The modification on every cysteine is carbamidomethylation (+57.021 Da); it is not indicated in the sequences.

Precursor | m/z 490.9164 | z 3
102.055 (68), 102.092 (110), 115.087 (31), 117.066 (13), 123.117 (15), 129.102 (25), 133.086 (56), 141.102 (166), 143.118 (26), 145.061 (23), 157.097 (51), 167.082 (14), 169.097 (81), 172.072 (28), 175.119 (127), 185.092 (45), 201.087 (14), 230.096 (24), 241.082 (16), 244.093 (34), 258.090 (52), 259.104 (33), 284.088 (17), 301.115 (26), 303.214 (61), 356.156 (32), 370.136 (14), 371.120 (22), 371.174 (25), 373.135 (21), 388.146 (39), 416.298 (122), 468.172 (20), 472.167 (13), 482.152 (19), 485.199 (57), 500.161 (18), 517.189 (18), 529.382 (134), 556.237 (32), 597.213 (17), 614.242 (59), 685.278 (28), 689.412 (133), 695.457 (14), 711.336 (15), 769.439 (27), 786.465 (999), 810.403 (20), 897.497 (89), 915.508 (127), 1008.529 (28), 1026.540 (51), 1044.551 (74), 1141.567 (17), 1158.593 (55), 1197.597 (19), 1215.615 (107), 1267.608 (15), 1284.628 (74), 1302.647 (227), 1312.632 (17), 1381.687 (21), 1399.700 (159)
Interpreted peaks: y1 = 175.12, y2 = 303.21, y3 = 416.30, y4 = 529.38, y5 = 689.41, y6 = 786.47, y7 = 915.51, y8 = 1044.55, y9 = 1158.59, y10 = 1215.62, y11 = 1302.65, y12 = 1399.70, b2 = 169.10, b6 = 556.24, b7 = 685.28, y6-NH3 = 769.44, y7-H2O = 897.50, y8-H2O = 1026.54, y9-NH3 = 1141.57, y10-H2O = 1197.60, y11-H2O = 1284.63, y12-H2O = 1381.69, a2 = 141.10, int SG-CO = 117.07, int SG = 145.06, int PS-CO = 157.10, int PS-H2O = 167.08, int GN = 172.07, int PS = 185.09, int PC-CO = 230.10, int NE = 244.09, int PC = 258.09, int SGN = 259.10, int GNE = 301.12, int PSGN = 356.16, int PCL = 371.17, int NEE = 373.14, int SGNE = 388.15, int PSGNE = 485.20, int PSGNEE = 614.24, immonium E = 102.06
Sequence: APSGNEEPCLLKR
Chance of being right: 99%
Close rivals: none
Modified residues: only the fixed ones; Monoisotopic mass: 1469.7297 Da; Matched intensity: 86%; Bonds covered: 12 of 12; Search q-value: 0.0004; Neutral mass: 1469.727 Da

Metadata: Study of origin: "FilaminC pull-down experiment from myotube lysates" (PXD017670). The study's record names Homo sapiens and Mus musculus. Digested with trypsin. Spectra from Q Exactive. Multiply charged fragments may be listed at their singly charged m/z, since the data were charge-deconvoluted.